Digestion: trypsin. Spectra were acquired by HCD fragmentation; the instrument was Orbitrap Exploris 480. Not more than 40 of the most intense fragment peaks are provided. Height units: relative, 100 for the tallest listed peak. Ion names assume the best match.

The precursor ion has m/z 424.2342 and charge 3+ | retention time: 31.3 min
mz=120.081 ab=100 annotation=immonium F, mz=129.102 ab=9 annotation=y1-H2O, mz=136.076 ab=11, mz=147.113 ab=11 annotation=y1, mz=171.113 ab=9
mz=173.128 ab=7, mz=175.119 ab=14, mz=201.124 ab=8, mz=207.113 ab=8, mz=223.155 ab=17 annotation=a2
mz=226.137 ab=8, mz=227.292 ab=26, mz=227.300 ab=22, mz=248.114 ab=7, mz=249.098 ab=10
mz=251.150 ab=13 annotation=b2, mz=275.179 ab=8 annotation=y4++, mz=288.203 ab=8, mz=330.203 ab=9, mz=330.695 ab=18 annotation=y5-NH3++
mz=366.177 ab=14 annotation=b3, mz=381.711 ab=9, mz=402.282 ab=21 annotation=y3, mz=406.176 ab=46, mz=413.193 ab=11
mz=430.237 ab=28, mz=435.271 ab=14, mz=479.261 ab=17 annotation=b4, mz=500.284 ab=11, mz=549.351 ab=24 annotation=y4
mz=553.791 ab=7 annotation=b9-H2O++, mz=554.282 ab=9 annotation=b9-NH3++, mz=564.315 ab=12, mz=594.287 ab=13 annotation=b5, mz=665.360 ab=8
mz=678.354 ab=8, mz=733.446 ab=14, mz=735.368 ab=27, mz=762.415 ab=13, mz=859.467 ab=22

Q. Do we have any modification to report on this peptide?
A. Yes. On the peptide: deamidation on N3.

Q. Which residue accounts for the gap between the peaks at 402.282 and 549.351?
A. It works out to 147.069, which fits phenylalanine (F) (residue mass 147.068).

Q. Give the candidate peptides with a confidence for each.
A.
1. HIN[Deamidated]IDQFVRK (99%)

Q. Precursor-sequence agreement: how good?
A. Theoretical m/z = 424.2349, thus error = -1.7 ppm.

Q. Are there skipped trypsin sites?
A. 1 left uncut: after R9.

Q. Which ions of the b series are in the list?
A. b2, b3, b4 and b5.